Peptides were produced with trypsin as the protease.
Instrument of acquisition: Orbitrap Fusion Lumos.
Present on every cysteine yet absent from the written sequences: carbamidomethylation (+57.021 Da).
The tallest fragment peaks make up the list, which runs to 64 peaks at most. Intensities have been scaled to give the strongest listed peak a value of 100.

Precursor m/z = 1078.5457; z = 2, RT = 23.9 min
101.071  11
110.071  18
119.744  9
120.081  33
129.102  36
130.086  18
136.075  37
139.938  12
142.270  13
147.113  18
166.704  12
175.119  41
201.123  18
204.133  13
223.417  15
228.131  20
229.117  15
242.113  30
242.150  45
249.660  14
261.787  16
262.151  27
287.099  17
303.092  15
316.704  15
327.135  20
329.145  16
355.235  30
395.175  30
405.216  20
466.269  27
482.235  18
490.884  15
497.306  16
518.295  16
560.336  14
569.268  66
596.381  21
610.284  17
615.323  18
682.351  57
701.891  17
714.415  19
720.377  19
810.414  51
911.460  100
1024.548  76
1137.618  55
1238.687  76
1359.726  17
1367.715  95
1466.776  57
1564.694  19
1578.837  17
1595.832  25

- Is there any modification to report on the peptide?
  The answer is no.

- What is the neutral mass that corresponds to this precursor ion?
  2155.077 Da, where the mass equals 2 times (m/z − 1.00728).

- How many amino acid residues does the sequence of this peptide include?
  It has 20 residues.

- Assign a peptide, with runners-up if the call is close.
  TSASTNQVETLLTQLSGYSR, probability 0.99

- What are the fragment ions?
    175.12 y1
  262.15 y2
  482.24 y4
  569.27 y5
  682.35 y6
  810.41 y7
  911.46 y8
  1024.55 y9
  1137.62 y10
  1238.69 y11
  1367.72 y12
  1466.78 y13
  242.11 b3-H2O
  329.15 b4-H2O
  201.12 LS internal
  229.12 VE internal
  242.15 QL internal
  101.07 imm(Q)
  136.08 imm(Y)